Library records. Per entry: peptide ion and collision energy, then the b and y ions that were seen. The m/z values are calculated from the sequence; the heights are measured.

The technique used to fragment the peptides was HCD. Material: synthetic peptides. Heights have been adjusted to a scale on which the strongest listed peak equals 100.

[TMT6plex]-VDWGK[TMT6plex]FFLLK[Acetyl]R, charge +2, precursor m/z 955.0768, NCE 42
175.119 61 y1
329.239 33 b1
345.224 12 y2
444.266 100 b2
458.309 13 y3
522.816 6 b5²⁺
571.393 12 y4
596.350 7 b6²⁺
630.345 8 b3
669.884 22 b7²⁺
687.366 6 b4
718.461 15 y5
726.426 8 b8²⁺
733.448 11 y9²⁺
865.529 8 y6
1044.624 7 b5
1279.809 7 y8
1338.761 9 b7
1465.888 14 y9
1580.915 7 y10
1735.035 5 b10

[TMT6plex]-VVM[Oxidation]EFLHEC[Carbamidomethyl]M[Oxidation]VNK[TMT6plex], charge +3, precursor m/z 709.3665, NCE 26
329.239 15 b1
368.715 4 y4²⁺
376.276 32 y1
428.307 7 b2
448.730 7 y5²⁺
490.319 76 y2
513.252 7 y6²⁺
551.302 71 b7²⁺
575.342 3 b3
581.781 83 y7²⁺
589.387 49 y3
615.823 100 b8²⁺
638.323 16 y8²⁺
695.838 52 b9²⁺
711.857 18 y9²⁺
736.422 27 y4
769.356 38 b10²⁺
818.890 31 b11²⁺
849.896 4 y11²⁺
851.453 32 b5
875.912 11 b12²⁺
896.453 58 y5
899.430 13 y12²⁺
964.538 65 b6
1025.496 47 y6
1101.596 14 b7
1162.555 11 y7
1230.639 5 b8

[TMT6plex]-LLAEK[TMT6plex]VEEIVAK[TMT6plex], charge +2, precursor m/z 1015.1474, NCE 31
343.254 41 b1
376.276 100 y1
447.313 100 y2
456.338 55 b2
527.375 19 b3
546.381 63 y3
656.418 49 b4
659.465 55 y4
685.918 17 b8²⁺
687.442 55 y8²⁺
742.460 59 b9²⁺
787.482 43 y10²⁺
791.995 76 b10²⁺
827.513 20 b11²⁺
844.024 61 y11²⁺
917.551 51 y6
1112.744 23 b6
1241.787 41 b7
1370.830 24 b8
1373.877 15 y8
1483.914 50 b9
1502.919 22 y9
1573.957 47 y10
1582.982 67 b10
1654.019 49 b11
1687.041 23 y11

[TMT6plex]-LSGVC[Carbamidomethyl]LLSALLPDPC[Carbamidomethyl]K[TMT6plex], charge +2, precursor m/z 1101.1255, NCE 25
343.254 4 b1
376.276 4 y1
430.286 2 b2
487.308 1 b3
586.376 6 b4
633.359 100 y3
746.407 3 b5
748.386 1 y4
845.439 61 y5
859.491 6 b6
958.523 15 y6
972.575 13 b7
1059.607 7 b8
1071.607 9 y7
1130.644 10 b9
1142.644 5 y8
1229.676 10 y9
1243.728 20 b10
1342.760 3 y10
1356.812 45 b11
1568.892 38 b13
1615.875 2 y12

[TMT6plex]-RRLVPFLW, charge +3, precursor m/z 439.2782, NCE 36
205.097 37 y1
271.690 9 b2²⁺
318.181 4 y2
328.232 6 b3²⁺
377.766 20 b4²⁺
386.271 3 b1
426.292 42 b5²⁺
499.827 100 b6²⁺
542.372 66 b2
556.369 9 b7²⁺
754.525 4 b4
851.578 6 b5
998.646 12 b6

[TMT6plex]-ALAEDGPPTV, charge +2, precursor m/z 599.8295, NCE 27
219.134 3 y2
316.187 21 y3
413.239 27 y4
414.291 5 b2
470.261 4 y5
485.328 11 b3
614.371 13 b4
729.398 22 b5
786.419 100 b6
883.472 9 b7

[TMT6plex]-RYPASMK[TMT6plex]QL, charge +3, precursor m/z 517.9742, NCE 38
132.102 20 y1
193.639 80 b1²⁺
275.171 20 b2²⁺
359.216 40 b4²⁺
386.271 40 b1
402.732 40 b5²⁺
617.418 100 y3
646.881 60 b7²⁺
748.459 40 y4
835.491 60 y5
935.497 20 b6
1003.581 40 y7

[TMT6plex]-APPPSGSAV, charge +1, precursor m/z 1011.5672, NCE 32
301.207 15 b1
398.260 9 b2
517.262 8 y6
614.314 40 y7
679.398 1 b5
711.367 100 y8
823.451 2 b7
894.488 1 b8

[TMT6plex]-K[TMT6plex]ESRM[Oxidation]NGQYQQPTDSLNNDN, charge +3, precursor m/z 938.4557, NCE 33
133.061 4 y1
248.088 7 y2
362.131 6 y3
476.174 9 y4
610.845 3 b6²⁺
639.355 4 b7²⁺
676.290 3 y6
703.385 16 b8²⁺
716.471 5 b2
784.916 14 b9²⁺
848.946 45 b10²⁺
912.975 100 b11²⁺
989.417 14 y9
1012.025 9 b13²⁺
1069.539 24 b14²⁺
1113.055 12 b15²⁺
1169.597 9 b16²⁺
1226.618 9 b17²⁺